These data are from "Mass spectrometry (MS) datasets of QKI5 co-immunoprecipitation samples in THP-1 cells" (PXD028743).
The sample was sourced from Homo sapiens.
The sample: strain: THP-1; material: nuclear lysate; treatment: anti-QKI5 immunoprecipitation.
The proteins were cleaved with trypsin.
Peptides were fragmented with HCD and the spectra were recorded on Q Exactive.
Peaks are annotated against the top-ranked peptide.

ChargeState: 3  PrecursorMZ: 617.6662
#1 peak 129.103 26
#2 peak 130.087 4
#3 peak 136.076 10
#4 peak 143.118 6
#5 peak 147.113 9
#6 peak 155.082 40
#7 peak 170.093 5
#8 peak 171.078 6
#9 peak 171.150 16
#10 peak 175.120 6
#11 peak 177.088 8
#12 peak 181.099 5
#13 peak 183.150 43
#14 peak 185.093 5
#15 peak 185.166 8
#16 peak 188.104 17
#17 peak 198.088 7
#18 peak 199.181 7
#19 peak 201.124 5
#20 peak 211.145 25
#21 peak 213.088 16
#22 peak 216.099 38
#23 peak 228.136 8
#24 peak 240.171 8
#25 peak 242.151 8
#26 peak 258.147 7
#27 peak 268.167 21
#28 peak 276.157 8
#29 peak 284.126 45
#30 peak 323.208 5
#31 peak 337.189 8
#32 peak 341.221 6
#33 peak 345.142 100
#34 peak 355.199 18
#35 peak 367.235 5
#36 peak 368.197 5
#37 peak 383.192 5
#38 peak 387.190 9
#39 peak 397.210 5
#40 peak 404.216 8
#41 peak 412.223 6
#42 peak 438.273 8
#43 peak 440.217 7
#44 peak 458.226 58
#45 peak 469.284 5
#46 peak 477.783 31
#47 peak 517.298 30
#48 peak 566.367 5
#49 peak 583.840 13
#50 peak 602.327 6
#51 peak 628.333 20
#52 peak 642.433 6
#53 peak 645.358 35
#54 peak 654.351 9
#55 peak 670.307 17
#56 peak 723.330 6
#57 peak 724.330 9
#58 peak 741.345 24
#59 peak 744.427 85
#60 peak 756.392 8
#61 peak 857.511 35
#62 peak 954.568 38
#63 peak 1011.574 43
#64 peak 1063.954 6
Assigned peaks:
ion	m/z
y1-H2O	129.103
y1-NH3	130.087
y1	147.113
int(GP)	155.082
int(LP-CO)	183.150
int(PD-CO)	185.093
a2	188.104
b2-H2O	198.088
int(LP)	211.145
int(PD)	213.088
b2	216.099
int(VQ)	228.136
int(QL)	242.151
y2-H2O	258.147
int(GPI)	268.167
y2	276.157
int(PDA)	284.126
int(IVQ)	341.221
b3	345.142
int(VGPI)	367.235
int(PDAV)	383.192
y3-NH3	387.190
int(LPDA)	397.210
y3	404.216
int(PIVQ)	438.273
b4-H2O	440.217
b4	458.226
y8^2+	477.783
y4	517.298
y5-NH3	628.333
y5	645.358
b6	670.307
b7-H2O	723.330
b7	741.345
y6	744.427
y7	857.511
y8	954.568
Candidates:
1) (+57.02)-SAELPDAVGPIVQLQEK	more likely than not
Observed mass: 1849.977 Da